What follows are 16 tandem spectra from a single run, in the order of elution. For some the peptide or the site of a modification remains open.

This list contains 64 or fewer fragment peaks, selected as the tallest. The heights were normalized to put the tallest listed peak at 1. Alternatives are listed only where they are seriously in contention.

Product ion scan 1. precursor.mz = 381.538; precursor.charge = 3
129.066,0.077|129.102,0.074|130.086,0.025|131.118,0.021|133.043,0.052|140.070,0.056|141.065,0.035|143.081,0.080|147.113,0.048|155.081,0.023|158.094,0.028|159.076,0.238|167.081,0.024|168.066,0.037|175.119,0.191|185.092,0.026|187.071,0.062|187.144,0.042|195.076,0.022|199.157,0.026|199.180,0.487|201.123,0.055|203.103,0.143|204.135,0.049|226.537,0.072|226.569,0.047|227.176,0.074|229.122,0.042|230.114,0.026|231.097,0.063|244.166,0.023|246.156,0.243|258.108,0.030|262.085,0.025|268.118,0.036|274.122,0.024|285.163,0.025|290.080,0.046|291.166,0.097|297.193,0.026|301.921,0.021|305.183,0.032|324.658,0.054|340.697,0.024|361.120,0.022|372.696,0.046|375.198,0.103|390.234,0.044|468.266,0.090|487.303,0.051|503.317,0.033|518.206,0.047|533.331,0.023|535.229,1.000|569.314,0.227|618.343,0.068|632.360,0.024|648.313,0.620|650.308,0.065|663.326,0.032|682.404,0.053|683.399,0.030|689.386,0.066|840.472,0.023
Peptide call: TEAGTITGHVR isolated at M+1
Match confidence: very high
Formula: C47H80N16O17
Residues the ladder does not order: T1-E2, G4-T5, G8-V10
Peak labels:
158.094: y1-NH3
175.119: y1
203.103: a2
231.097: b2
285.163: y5^2
375.198: precursor-H2O^3
468.266: y4
569.314: y5
682.404: y6
840.472: y8

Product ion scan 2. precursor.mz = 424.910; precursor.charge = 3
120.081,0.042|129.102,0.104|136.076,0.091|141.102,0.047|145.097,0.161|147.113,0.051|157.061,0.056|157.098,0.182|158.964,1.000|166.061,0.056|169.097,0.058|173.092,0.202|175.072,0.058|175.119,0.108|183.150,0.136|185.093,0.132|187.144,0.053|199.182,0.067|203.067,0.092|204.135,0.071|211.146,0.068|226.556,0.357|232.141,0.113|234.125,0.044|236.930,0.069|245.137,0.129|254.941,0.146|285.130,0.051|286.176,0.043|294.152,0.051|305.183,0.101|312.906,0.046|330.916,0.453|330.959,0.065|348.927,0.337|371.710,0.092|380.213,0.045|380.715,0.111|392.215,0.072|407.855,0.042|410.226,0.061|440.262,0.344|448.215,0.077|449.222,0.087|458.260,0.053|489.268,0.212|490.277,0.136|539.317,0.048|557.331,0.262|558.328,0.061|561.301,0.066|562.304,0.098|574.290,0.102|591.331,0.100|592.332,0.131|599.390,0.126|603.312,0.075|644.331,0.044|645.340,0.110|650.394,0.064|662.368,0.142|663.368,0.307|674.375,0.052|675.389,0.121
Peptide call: KTIDVINPSTGK
Match confidence: high
Formula: C55H97N15O19
Residues the ladder does not order: K1-D4
Peak labels:
129.102: y1-H2O
147.113: y1
204.135: y2
245.137: y5^2
305.183: y3
392.215: y4
458.260: b4
489.268: y5
539.317: b5-H2O
557.331: b5
603.312: y6

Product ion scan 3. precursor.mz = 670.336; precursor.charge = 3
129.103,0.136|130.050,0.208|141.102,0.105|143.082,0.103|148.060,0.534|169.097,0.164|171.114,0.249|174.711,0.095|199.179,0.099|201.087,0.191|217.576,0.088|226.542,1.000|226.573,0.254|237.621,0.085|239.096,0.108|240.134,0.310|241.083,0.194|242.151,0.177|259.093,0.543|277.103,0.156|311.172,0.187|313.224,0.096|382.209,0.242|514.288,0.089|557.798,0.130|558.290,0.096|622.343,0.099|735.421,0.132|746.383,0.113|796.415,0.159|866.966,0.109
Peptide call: LGAVSGHLGGESSKPAAAAAEE
Match confidence: high
Formula: C84H137N25O32
Residues the ladder does not order: L1-G2, V4-H7, G9-A20
Peak labels:
130.050: y1-H2O
148.060: y1
171.114: b2
240.134: internal PAA
242.151: b3
259.093: y2-H2O
277.103: y2
311.172: internal PAAA
382.209: internal PAAAA
622.343: b7
735.421: b8
866.966: b20^2

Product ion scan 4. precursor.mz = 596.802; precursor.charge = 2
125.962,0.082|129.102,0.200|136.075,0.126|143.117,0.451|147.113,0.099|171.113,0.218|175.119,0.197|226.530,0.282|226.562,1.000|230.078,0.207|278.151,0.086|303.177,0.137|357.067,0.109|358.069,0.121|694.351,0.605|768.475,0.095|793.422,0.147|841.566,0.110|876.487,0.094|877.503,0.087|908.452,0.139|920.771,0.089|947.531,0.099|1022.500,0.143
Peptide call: GINDVVYEQR
Match confidence: very high
Formula: C51H81N15O18
Residues the ladder does not order: G1-I2, V6-E8
Peak labels:
136.075: Y immonium
143.117: a2
171.113: b2
175.119: y1
230.078: internal ND
303.177: y2
694.351: y5
793.422: y6
908.452: y7
1022.500: y8

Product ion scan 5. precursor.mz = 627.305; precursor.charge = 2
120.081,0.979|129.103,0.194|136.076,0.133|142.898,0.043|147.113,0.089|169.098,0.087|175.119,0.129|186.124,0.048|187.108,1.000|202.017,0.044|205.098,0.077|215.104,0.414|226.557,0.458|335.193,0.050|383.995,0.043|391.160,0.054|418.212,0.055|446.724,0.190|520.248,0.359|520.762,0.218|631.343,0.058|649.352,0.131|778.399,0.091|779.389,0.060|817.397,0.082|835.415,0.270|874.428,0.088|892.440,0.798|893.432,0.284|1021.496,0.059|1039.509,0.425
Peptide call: DVFGGEEGKTSK
Match confidence: very high
Formula: C53H84N14O21
Residues the ladder does not order: D1-V2, E7-K9, T10-S11
Peak labels:
120.081: F immonium
129.103: y1-H2O
147.113: y1
186.124: internal GK
187.108: a2
205.098: internal FG
215.104: b2
335.193: y3
391.160: internal FGGE
418.212: y8^2
446.724: y9^2
631.343: y6-H2O
649.352: y6
778.399: y7
817.397: y8-H2O
835.415: y8
874.428: y9-H2O
892.440: y9
1021.496: y10-H2O
1039.509: y10

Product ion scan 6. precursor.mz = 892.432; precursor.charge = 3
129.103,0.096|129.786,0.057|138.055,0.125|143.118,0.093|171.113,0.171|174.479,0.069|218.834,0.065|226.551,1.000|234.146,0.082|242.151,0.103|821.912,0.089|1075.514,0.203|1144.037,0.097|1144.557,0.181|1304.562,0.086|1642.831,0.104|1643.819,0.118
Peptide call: none found

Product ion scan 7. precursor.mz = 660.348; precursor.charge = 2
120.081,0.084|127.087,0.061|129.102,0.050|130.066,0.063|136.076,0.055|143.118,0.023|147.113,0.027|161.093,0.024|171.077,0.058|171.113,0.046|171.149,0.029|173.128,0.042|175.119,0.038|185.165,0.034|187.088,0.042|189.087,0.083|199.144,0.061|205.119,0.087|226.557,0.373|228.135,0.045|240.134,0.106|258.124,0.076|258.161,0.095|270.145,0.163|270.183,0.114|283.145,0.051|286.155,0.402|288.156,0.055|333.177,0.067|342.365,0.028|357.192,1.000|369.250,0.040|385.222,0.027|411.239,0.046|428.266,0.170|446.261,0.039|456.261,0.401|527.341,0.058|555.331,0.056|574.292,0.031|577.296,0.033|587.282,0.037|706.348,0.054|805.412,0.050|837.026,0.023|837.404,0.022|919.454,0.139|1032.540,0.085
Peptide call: STVLNVEMVGE(me)K
Match confidence: low
Competing matches: STVLNVE(me)MVGEK [very low]
The doubt is over which residue is modified.
Peak labels (first sequence):
129.102: y1-H2O
147.113: y1
161.093: a2
171.077: b2-H2O
189.087: b2
270.145: b3-H2O
288.156: b3
446.261: y4
577.296: y5
706.348: y6
805.412: y7
919.454: y8
1032.540: y9

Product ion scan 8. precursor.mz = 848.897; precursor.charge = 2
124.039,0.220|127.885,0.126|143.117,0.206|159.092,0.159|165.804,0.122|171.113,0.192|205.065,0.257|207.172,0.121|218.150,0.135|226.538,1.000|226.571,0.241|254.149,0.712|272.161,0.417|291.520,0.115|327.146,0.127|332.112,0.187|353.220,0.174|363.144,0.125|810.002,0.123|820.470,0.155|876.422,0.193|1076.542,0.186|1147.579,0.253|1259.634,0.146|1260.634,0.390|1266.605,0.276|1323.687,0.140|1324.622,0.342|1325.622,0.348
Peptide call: GM(ox)WSAASIC(cam)LDNGVAK isolated at M+1
Match confidence: high
Formula: C71H114N20O24S2
Residues the ladder does not order: G1-M2, W3-A5, S7-I8, C9-V14, A15-K16
Peak labels:
159.092: W immonium
205.065: b2
218.150: y2
327.146: b3-CH4SO
876.422: y8
1076.542: y10
1147.579: y11

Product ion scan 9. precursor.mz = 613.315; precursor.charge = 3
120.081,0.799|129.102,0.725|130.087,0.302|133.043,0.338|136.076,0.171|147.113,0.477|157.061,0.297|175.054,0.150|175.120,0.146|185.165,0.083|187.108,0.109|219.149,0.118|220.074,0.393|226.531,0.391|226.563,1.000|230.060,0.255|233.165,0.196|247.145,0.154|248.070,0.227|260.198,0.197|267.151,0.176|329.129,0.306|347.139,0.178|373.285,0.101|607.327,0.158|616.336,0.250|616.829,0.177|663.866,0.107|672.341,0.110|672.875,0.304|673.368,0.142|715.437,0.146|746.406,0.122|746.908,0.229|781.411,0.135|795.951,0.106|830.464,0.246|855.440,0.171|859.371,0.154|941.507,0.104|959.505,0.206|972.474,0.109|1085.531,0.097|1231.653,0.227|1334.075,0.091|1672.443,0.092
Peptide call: not identified

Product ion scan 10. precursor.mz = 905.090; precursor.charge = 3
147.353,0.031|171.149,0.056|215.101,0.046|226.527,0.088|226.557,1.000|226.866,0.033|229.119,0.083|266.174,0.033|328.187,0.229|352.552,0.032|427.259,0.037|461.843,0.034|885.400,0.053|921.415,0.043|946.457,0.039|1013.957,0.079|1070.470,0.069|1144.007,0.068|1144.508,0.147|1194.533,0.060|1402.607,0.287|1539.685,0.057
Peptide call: no confident match

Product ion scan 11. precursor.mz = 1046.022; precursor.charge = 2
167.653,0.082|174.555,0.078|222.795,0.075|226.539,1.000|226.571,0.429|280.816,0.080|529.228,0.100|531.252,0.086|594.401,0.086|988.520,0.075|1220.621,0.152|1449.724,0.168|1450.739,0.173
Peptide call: VGDAADLGTAGITALAYSPN(deam)GR
Match confidence: low
Peak labels:
529.228: b6
531.252: y5
1220.621: y12
1449.724: y15
1450.739: y15 iso1

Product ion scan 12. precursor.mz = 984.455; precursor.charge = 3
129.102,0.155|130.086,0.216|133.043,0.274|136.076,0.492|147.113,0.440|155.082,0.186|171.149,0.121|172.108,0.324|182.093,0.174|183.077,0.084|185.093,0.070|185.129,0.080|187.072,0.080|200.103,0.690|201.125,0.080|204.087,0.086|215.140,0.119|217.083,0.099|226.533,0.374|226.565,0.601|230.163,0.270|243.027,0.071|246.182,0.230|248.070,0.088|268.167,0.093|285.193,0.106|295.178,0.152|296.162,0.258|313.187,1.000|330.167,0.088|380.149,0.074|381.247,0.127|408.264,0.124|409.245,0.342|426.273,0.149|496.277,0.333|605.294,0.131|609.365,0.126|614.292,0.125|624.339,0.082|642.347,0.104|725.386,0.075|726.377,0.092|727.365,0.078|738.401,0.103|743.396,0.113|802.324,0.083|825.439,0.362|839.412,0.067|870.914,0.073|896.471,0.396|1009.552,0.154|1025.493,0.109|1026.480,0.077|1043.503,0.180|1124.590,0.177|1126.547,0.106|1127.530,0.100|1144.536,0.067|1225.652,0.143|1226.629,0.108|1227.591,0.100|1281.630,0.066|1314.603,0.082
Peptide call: QAILSETGGGETTSC(cam)YTDLDQ(deam)ELAYVK isolated at M+1
Match confidence: high
Formula: C125H196N30O50S
Residues the ladder does not order: Q1-A2, S5-E6, G8-E11, T12-A24
Peak labels:
129.102: y1-H2O
130.086: y1-NH3
133.043: C(cam) immonium
136.076: Y immonium
147.113: y1
172.108: a2
182.093: b2-H2O
183.077: b2-NH3
185.129: internal AI
187.072: internal GE
200.103: b2
201.125: internal LS
217.083: internal SE
246.182: y2
248.070: internal SC(cam)
285.193: a3
295.178: b3-H2O
296.162: b3-NH3
313.187: b3
330.167: internal LSE
380.149: internal YTD
408.264: b4-H2O
409.245: y3
426.273: b4
496.277: b5-NH3
624.339: b6-H2O
642.347: b6
725.386: b7-H2O
743.396: b7
1025.493: b11-H2O
1026.480: b11-NH3
1043.503: b11
1126.547: b12-H2O
1127.530: b12-NH3
1227.591: b13-H2O

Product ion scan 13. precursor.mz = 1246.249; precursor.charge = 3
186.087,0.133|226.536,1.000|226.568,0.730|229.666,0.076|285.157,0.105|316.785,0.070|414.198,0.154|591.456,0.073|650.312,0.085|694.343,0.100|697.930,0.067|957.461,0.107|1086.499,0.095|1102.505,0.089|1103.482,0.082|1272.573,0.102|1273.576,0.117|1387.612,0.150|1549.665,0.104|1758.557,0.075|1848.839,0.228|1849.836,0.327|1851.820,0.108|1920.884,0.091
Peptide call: ANVEPTSGASGMTLAEITSAPTTYNWEYTSSSSGLR
Match confidence: high
Formula: C159H246N42O60S
Residues the ladder does not order: A1-N2, P5-M12, T13-A20, P21-T23, Y24-N25, Y28-R36
Peak labels:
186.087: b2
285.157: b3
414.198: b4
957.461: y9
1086.499: y10
1102.505: b12
1272.573: y11
1273.576: y11 iso1
1549.665: y13
1848.839: y16
1849.836: y16 iso1

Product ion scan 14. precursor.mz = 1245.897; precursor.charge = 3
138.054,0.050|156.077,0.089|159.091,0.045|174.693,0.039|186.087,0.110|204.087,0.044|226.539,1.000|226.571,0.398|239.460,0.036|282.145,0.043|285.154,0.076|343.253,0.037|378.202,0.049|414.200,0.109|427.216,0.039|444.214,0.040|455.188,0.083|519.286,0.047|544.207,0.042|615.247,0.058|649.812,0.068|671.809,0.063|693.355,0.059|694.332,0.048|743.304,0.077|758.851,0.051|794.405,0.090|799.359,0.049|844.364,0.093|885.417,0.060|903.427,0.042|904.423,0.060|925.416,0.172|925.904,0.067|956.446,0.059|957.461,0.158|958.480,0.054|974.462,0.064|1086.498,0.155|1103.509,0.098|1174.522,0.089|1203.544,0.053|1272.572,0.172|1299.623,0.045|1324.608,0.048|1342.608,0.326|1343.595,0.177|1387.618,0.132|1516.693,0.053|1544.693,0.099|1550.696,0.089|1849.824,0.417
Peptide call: YITINDGTVTWEDDPNNEITTPASGSVTQADSWH isolated at M+1
Match confidence: high
Formula: C161H236N42O61
Residues the ladder does not order: Y1-T3, I4-I19, P22-A23, S24-V27, D31-W33
Peak labels:
156.077: y1
159.091: W immonium
378.202: b3
455.188: internal PNNE
544.207: y4
615.247: y5
671.809: y13^2
743.304: y6
844.364: y7
885.417: y17-NH3^2
925.416: y8-H2O
1174.522: y11
1324.608: y13-H2O
1342.608: y13
1544.693: y15

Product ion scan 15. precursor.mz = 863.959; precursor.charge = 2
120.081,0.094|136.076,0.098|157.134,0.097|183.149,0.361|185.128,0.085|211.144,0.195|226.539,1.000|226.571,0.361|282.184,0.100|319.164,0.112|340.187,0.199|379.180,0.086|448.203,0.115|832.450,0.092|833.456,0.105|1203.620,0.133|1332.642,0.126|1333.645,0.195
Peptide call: ALPIEEELSLAIEN(deam)GK
Match confidence: high
Formula: C76H127N17O28
Residues the ladder does not order: A1-L2, E6-L8, S9-I12, N14-K16
Peak labels:
157.134: a2
185.128: b2
282.184: b3
319.164: y3
340.187: internal PIE
448.203: y4
832.450: y8
1203.620: y11
1332.642: y12
1333.645: y12 iso1

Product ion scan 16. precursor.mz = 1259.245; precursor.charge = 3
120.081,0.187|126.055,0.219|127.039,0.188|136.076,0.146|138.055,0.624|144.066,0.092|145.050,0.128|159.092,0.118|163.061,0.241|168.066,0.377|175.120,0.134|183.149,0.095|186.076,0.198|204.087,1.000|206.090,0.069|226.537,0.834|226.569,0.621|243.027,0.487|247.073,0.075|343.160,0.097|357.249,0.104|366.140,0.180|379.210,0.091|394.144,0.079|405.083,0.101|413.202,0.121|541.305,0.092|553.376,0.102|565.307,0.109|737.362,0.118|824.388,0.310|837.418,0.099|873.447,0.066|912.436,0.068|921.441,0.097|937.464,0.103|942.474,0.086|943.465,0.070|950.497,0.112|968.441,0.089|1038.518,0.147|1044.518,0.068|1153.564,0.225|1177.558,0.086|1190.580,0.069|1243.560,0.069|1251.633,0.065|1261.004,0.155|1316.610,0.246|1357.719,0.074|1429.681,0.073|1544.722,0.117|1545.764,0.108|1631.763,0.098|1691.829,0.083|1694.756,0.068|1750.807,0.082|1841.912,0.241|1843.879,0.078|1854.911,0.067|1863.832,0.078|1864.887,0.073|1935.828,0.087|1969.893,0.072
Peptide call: DMFISALYAYASDGENNAPLSDLYDTISGDSVGFR isolated at M+1
Match confidence: high
Formula: C166H244N40O59S
Residues the ladder does not order: D1-M2, I4-A18, P19-L20, G29-D30, S31-V32, G33-F34
Peak labels:
120.081: F immonium
136.076: Y immonium
175.120: y1
247.073: b2
379.210: y3
394.144: b3
413.202: internal PLSD
565.307: y5
737.362: y7
824.388: y8
912.436: y17-H2O^2
921.441: y17^2
937.464: y9
1038.518: y10
1153.564: y11
1316.610: y12
1429.681: y13
1544.722: y14
1631.763: y15
1841.912: y17

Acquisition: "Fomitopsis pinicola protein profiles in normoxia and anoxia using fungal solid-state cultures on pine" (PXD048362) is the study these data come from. The analysed material came from Fomitopsis pinicola. The proteins underwent trypsin digestion. Acquisition was done on Orbitrap Exploris 480.